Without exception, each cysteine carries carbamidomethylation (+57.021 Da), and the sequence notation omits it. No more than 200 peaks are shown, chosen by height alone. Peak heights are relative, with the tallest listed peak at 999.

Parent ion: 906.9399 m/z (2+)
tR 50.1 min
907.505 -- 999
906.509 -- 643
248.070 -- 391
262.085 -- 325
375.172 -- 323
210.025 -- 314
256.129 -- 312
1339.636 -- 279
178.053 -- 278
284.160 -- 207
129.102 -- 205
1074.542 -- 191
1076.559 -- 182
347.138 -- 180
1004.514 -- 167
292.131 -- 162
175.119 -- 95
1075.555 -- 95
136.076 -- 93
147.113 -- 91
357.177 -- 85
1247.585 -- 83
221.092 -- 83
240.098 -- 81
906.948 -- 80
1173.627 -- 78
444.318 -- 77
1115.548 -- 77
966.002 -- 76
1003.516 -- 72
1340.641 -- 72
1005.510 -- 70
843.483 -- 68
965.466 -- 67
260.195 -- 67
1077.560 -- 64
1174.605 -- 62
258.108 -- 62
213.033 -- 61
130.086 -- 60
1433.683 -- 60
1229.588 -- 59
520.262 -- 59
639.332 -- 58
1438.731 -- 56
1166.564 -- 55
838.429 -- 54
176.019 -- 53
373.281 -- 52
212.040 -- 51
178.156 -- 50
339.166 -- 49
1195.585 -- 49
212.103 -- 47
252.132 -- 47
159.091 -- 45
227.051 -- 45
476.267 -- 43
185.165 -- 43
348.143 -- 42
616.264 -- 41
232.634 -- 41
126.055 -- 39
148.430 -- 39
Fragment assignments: y1 +K 147.11; y4 +TVE 476.27; y5 +Y 639.33; y7 +AQ 838.43; y11 1195.59; y13 +SG 1339.64; y14 +V 1438.73; b2 +TC 262.09; b3 +L 375.17; y1-H2O 129.10; y1-NH3 130.09; precursor++ 906.95; Imm-Y 136.08; y13 iso1 1340.64
Candidate: TCLVSGSGNVAQYTVEK
Reliability: near certain
PTMs: only the fixed ones
Elemental formula: C76H125N21O28S
Monoisotopic mass: 1811.8724 Da
Precursor mass error: -3.9 ppm
Intensity explained: 22%
Cleavages seen: 8 of 16
Neutral mass: 1811.865 Da
Order not shown by the fragments: T1-C2, S5-G6, S7-V10, A11-Q12, T14-E16

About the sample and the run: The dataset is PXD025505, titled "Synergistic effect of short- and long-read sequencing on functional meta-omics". Proteins co-extracted from frozen feces (Qiagen AllPrep, APP buffer precipitation); 1 µg run into one SDS gel band, in-gel reduction, alkylation and trypsin digestion; nanoLC-MS/MS with a 120 min gradient on a Q Exactive HF, data-dependent top-10. Recorded for this sample: organism: human gut metagenome; material: feces; clinical group: healthy; extract: protein fraction from sequential DNA/RNA/protein extraction, in-gel tryptic digest. enzyme=trypsin. Acquired on Q Exactive HF.